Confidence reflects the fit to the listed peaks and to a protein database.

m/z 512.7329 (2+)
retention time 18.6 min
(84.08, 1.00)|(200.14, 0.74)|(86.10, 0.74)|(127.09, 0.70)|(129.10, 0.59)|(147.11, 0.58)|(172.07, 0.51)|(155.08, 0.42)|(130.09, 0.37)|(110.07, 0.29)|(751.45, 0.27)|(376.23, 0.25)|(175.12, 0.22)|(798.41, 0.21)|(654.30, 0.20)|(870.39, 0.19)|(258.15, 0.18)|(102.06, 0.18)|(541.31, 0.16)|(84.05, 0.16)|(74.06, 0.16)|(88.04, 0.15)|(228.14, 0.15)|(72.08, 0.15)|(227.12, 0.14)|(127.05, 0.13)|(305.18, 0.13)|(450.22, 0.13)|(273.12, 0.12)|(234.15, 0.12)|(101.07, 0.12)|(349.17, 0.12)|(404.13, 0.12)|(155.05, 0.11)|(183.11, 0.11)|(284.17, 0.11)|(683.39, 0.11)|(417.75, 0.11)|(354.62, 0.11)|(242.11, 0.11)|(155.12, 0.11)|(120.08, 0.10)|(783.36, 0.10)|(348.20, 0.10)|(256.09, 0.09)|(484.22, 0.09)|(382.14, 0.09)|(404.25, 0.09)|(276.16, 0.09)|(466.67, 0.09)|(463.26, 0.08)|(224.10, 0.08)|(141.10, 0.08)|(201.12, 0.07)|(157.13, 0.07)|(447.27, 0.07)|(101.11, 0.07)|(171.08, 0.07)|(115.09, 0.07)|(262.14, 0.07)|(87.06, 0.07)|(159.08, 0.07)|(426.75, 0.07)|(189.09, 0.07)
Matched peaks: immonium T = 74.06, immonium E-H2O = 84.05, immonium K-NH3 = 84.08, immonium D = 88.04, immonium K = 101.11, immonium E = 102.06, immonium F = 120.08, a2 = 127.09, y1-H2O = 129.10, y1-NH3 = 130.09, y1 = 147.11, b2 = 155.08, b3-H2O = 224.10, b3 = 242.11, y2 = 262.14, y3 = 349.17, y4 = 450.22, y9(2+) = 484.22, y6 = 654.30, y7 = 783.36, y8 = 870.39
Candidate peptides:
1. GPSEGFTSDK: firm
Calculated mass: 1023.4509 Da
Share of listed intensity explained: 45%
Bond coverage: 8 of 9
Taxon: Homo sapiens
Probable second peptide in the scan: GNTPLHVASK/2 at m/z 512.28, with b2 = 172.07, y2 = 234.15, b3 = 273.12, y3 = 305.18, y4 = 404.25, y5 = 541.31, y7 = 751.45

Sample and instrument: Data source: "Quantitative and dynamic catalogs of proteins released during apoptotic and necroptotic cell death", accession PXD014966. The sample material stems from Homo sapiens. Digestion protease: trypsin. The experiment used HCD for fragmentation.